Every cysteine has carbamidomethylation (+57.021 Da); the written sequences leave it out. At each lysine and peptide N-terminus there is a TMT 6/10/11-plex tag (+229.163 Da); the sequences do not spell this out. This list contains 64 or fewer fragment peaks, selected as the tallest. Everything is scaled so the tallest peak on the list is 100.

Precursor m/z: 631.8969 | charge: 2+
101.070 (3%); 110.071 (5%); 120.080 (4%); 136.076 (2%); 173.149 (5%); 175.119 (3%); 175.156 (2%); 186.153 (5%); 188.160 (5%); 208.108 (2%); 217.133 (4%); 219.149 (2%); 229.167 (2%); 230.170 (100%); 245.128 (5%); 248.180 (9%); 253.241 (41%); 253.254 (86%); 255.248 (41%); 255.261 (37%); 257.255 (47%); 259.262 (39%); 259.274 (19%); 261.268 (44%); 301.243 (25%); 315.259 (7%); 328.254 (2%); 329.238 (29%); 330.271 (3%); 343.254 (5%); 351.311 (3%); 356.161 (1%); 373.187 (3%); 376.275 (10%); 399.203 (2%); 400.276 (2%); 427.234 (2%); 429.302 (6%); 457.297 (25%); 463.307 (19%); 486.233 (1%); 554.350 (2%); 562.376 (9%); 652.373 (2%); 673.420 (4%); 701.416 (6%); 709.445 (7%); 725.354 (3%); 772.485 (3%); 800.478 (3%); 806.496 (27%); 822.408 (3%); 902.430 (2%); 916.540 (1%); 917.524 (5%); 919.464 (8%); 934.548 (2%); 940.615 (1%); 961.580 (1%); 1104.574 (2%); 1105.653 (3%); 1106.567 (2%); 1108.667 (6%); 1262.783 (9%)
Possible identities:
  VQPFVSK: 0.99
Chemical formula: C54[13C]8H101N11[15N]2O14; Error: -0.6 ppm; Bonds covered: 6 of 6; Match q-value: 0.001
Fragment matches:
intact tag	230.170
b1	329.238
y5	806.496
a1	301.243
b2	457.297
y2	463.307
y1	376.275
y3	562.376
p	1262.783
y4	709.445
a2	429.302
b4	701.416
y6-NH3	917.524
immonium F	120.080
a4	673.420
int. QPF	373.187
a5	772.485
b5	800.478
immonium Q	101.070
y6	934.548
b3	554.350
y6-H2O	916.540

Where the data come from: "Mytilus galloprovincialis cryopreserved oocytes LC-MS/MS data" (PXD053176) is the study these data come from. Taxon: Mytilus galloprovincialis. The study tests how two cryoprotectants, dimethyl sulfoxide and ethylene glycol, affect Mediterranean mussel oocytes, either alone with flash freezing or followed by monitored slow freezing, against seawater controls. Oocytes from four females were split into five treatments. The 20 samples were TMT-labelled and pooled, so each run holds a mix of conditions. Sample conditions: material: oocytes; multiplexed conditions: seawater control, DMSO 1.5 M, ethylene glycol 1.5 M, each cryoprotectant with flash freezing or monitored slow freezing; fraction: 7. Protein cleavage by trypsin. The measurements were made on LTQ Orbitrap Elite.